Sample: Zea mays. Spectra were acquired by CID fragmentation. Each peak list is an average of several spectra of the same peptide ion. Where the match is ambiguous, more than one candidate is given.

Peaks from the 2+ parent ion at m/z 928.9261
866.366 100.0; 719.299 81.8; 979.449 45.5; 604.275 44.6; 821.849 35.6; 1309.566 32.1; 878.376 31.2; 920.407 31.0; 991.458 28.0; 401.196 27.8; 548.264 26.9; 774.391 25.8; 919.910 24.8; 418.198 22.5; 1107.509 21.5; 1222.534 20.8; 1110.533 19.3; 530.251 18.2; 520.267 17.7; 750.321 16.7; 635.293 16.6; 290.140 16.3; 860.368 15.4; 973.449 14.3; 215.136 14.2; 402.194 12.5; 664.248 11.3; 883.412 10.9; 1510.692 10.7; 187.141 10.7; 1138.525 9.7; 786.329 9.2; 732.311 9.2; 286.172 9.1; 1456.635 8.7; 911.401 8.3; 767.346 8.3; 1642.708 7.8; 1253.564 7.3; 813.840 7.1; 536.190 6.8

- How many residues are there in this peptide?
  The peptide has 15 residues.

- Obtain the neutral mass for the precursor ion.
  Using (m/z − 1.00728) × 2, the mass is 1855.838 Da.

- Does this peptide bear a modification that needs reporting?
  Negative.

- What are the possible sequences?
  TIADFSDQLFDWQDR, 99%

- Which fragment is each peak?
  a2: 187.141
b2: 215.136
b3: 286.172
y2: 290.140
b4: 401.196
b4 iso1: 402.194
y3: 418.198
a5: 520.267
b5-H2O: 530.251
b5: 548.264
y4: 604.275
b6: 635.293
y5: 719.299
b7-H2O: 732.311
b7: 750.321
y12++: 786.329
y13++: 821.849
b8-H2O: 860.368
y6: 866.366
b8: 878.376
parent-H2O++: 919.910
parent-NH3++: 920.407
b9-H2O: 973.449
y7: 979.449
b9: 991.458
y8: 1107.509
a10: 1110.533
b10: 1138.525
y9: 1222.534
b11: 1253.564
y10: 1309.566
y11: 1456.635

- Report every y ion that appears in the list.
  y2, y3, y4, y5, y6, y7, y8, y9, y10, y11, y12 and y13.

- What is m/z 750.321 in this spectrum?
  m/z 750.321 corresponds to b7, i.e. the first 7 residues (TIADFSD), charge 1+.

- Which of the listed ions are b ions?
  b2, b3, b4, b5, b6, b7, b8, b9, b10 and b11.